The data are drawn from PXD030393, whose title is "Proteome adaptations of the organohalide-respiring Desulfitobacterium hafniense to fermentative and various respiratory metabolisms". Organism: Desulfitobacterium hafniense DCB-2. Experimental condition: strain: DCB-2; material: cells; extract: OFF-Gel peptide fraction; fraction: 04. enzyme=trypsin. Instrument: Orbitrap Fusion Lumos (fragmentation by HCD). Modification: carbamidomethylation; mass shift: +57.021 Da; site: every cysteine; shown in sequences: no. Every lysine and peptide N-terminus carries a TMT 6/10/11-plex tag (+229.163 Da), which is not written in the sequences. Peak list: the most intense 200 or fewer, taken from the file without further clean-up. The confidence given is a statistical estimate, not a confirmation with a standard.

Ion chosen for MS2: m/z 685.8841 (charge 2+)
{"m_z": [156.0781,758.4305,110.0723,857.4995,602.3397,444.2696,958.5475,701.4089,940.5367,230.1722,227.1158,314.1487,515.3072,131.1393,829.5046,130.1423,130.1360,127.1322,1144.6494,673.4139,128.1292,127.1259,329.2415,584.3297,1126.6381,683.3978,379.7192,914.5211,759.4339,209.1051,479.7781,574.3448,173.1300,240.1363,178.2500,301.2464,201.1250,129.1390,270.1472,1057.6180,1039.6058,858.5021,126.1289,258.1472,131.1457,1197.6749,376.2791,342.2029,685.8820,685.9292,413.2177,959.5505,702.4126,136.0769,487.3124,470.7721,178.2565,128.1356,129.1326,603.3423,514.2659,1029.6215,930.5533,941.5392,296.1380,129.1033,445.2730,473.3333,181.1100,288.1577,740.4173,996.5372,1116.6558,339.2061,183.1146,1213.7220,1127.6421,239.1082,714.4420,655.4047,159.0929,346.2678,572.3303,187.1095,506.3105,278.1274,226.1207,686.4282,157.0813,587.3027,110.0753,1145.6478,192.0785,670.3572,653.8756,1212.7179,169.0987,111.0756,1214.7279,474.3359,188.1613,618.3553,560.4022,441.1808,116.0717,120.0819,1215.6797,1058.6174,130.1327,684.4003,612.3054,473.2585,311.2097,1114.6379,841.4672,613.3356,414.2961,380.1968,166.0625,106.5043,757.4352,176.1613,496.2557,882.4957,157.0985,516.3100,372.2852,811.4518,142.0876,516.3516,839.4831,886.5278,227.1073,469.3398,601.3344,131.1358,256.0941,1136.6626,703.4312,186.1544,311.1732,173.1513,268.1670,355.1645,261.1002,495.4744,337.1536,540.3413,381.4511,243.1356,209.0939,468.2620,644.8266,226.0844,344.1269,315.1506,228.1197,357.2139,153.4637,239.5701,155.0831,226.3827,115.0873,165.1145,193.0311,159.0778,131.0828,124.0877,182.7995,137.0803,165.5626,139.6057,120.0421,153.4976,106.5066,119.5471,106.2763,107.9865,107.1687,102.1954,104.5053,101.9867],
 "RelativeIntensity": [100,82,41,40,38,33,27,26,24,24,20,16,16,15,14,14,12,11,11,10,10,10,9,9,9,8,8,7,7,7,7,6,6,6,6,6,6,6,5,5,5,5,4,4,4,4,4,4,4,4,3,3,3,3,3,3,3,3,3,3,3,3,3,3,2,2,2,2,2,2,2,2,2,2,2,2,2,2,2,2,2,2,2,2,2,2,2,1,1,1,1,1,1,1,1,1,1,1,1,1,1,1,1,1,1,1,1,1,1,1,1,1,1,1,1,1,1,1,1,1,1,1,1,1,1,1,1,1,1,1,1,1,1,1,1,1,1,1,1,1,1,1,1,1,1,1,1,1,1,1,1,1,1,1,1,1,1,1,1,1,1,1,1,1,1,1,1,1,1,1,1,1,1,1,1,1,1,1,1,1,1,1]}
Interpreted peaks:
156.0781  y1
227.1158  y2
314.1487  y3
413.2177  y4
514.2659  y5
613.3356  y6
670.3572  y7
329.2415  b1
444.2696  b2
515.3072  b3
602.3397  b4
701.4089  b5
758.4305  b6
857.4995  b7
958.5475  b8
1057.6180  b9
1144.6494  b10
1215.6797  b11
209.1051  y2-H2O
296.1380  y3-H2O
496.2557  y5-H2O
584.3297  b4-H2O
683.3978  b5-H2O
740.4173  b6-H2O
839.4831  b7-H2O
940.5367  b8-H2O
1039.6058  b9-H2O
1126.6381  b10-H2O
1197.6749  b11-H2O
301.2464  a1
487.3124  a3
574.3448  a4
673.4139  a5
829.5046  a7
930.5533  a8
1029.6215  a9
1116.6558  a10
685.8820  parent++
129.1033  VG-CO internal
131.0828  AS-CO internal
157.0985  VG internal
159.0778  AS internal
169.0987  SV-H2O internal
173.1300  VT-CO internal
183.1146  VT-H2O internal
187.1095  SV internal
201.1250  VT internal
240.1363  ASV-H2O internal
258.1472  ASV internal
270.1472  TVS-H2O internal
288.1577  TVS internal
357.2139  VGVT internal
110.0723  Imm-H
230.1722  whole tag
126.1289  reporter ion
127.1259  reporter ion
127.1322  reporter ion
128.1292  reporter ion
128.1356  reporter ion
129.1326  reporter ion
129.1390  reporter ion
130.1327  reporter ion
130.1360  reporter ion
130.1423  reporter ion
131.1358  reporter ion
131.1393  reporter ion
131.1457  reporter ion
111.0756  Imm-H M+1
157.0813  y1 M+1
228.1197  y2 M+1
315.1506  y3 M+1
445.2730  b2 M+1
516.3100  b3 M+1
603.3423  b4 M+1
684.4003  b5-H2O M+1
702.4126  b5 M+1
759.4339  b6 M+1
858.5021  b7 M+1
941.5392  b8-H2O M+1
959.5505  b8 M+1
1058.6174  b9 M+1
1127.6421  b10-H2O M+1
1145.6478  b10 M+1
Interpretation: VDASVGVTVSAH
Estimated probability: 0.99
Modified residues: only the fixed ones | Chemical formula: C56[13C]4H100N15[15N]O20 | Monoisotopic mass: 1369.7404 Da | Matched intensity: 85% | Protein: Acyl-CoA dehydrogenase domain protein (Dhaf_2863, B8FXG7) | Residues the ladder does not order: none